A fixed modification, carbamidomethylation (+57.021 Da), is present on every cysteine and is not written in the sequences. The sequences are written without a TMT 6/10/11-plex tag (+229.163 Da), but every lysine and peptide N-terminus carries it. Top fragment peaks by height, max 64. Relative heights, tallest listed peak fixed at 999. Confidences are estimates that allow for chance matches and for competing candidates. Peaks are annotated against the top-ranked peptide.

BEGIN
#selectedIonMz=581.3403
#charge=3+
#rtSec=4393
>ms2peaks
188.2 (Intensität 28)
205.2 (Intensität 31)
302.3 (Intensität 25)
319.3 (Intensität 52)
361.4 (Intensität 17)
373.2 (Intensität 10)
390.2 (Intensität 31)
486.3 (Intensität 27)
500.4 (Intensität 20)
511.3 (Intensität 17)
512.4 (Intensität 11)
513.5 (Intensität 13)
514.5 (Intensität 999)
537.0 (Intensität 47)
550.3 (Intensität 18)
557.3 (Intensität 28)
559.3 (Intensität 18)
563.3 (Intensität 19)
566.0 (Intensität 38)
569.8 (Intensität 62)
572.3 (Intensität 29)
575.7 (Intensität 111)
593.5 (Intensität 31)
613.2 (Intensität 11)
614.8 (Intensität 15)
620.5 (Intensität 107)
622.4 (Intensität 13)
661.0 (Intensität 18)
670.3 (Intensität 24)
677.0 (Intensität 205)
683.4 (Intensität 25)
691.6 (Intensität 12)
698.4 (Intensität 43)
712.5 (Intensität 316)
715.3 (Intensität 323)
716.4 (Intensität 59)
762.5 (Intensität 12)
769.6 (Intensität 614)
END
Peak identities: y1+ = 205.2, y2+ = 319.3, y3+ = 390.2, y6+ = 715.3, y7++ = 537.0, y8++ = 593.5, b3+ = 557.3, b4+ = 670.3, b5++ = 514.5, b7++ = 620.5, b8++ = 677.0, b9++ = 712.5, b10++ = 769.6, y4-NH3+ = 486.3, y6-NH3+ = 698.4, precursor-H2O+++ = 575.7, y6+ M+1 = 716.4
Possible sequences:
1) MPVIKPDIANW (high)
Theoretical neutral mass: 1741.0002 Da
Precursor error: -0.7 ppm
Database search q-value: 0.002
Source protein: Propionyl-CoA carboxylase alpha chain, mitochondrial (PCCA, P05165)
Residues: 549-559
Cleavage: one end was not made by the enzyme
Residues the ladder does not order: M1-V3, P6-D7

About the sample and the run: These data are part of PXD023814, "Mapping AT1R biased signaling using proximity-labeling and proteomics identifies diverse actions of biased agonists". Sample organism: Homo sapiens. Sample conditions: material: cells (streptavidin-enriched proximity-labeled proteins); genotype: doxycycline-inducible AT1R-APEX overexpression; extract: biotin-streptavidin enrichment; method: TMT multiplexed labeling, Orbitrap. Peptides were produced with trypsin as the protease. The spectra were recorded with CID fragmentation. MS2 resolution: low (0.5 m/z tolerance).